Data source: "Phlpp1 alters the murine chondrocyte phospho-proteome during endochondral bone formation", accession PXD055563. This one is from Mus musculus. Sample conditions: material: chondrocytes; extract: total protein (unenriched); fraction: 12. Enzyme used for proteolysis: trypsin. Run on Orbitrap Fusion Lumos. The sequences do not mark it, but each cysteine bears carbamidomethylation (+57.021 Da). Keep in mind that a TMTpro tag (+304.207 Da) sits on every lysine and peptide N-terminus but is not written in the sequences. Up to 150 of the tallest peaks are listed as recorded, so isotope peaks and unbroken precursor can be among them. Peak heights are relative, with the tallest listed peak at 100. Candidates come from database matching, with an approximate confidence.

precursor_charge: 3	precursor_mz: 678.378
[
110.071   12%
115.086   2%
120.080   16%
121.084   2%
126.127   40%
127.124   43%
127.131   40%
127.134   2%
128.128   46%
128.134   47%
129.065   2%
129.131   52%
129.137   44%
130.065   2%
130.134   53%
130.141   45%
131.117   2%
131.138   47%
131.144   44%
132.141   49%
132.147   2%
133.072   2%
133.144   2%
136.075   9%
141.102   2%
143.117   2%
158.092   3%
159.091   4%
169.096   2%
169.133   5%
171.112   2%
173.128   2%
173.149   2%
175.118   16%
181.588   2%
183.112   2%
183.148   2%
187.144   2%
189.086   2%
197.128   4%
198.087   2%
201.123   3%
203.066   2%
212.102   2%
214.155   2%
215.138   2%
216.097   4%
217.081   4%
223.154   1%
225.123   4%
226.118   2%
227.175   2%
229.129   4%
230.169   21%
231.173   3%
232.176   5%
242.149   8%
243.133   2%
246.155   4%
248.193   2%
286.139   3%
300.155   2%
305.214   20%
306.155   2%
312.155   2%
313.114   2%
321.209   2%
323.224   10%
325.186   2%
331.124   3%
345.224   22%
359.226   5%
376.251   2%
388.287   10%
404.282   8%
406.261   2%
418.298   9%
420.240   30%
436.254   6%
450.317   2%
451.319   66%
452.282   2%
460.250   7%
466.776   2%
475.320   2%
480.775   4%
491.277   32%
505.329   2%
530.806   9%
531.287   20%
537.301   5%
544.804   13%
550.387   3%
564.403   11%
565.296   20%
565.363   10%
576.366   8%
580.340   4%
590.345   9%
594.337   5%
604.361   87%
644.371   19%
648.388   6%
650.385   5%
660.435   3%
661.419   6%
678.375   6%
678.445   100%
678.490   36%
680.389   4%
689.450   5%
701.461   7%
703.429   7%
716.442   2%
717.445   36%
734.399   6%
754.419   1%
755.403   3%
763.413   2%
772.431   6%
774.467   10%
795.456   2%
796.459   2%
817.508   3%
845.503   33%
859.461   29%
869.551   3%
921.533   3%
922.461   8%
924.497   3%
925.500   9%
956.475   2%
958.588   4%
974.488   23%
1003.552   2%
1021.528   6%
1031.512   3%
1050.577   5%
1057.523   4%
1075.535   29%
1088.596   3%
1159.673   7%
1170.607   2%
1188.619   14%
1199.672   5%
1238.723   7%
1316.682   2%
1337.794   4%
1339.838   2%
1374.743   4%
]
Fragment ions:
y1	175.118
y2	246.155
y3	345.224
y4	460.250
y5	531.287
y6	644.371
y7	772.431
y8	859.461
y9	974.488
y10	1075.535
y11	1188.619
y12	1316.682
b1	420.240
b2	491.277
b3	604.361
b4	717.445
b5	845.503
b6	958.588
y1-NH3	158.092
y2-NH3	229.129
y7-H2O	754.419
y7-NH3	755.403
y9-H2O	956.475
y10-H2O	1057.523
y11-H2O	1170.607
y14-NH3^2	763.413
a3	576.366
a4	689.450
a5	817.508
prec^3	678.375
internal VA-CO	143.117
internal VA	171.112
internal LT-CO	187.144
internal TD-CO	189.086
internal LT-H2O	197.128
internal SQ-H2O	198.087
internal DS	203.066
internal LQ-CO	214.155
internal LT	215.138
internal SQ	216.097
internal TD	217.081
internal LL	227.175
internal LQ	242.149
internal ADV	286.139
internal IAD	300.155
internal DSQ-H2O	313.114
internal DSQ	331.124
whole tag	305.214
reporter	126.127
reporter	127.124
reporter	127.131
reporter	127.134
reporter	128.128
reporter	128.134
reporter	129.131
reporter	129.137
reporter	130.134
reporter	130.141
reporter	131.138
reporter	131.144
reporter	132.141
reporter	132.147
reporter	133.144
Top candidate: N(+0.98)ALLQLTDSQIADVAR
Probability correct: 0.99
Matched intensity: 64% | Organism: Mus musculus | Measured neutral mass: 2032.112 Da | Stretches of unproven order: none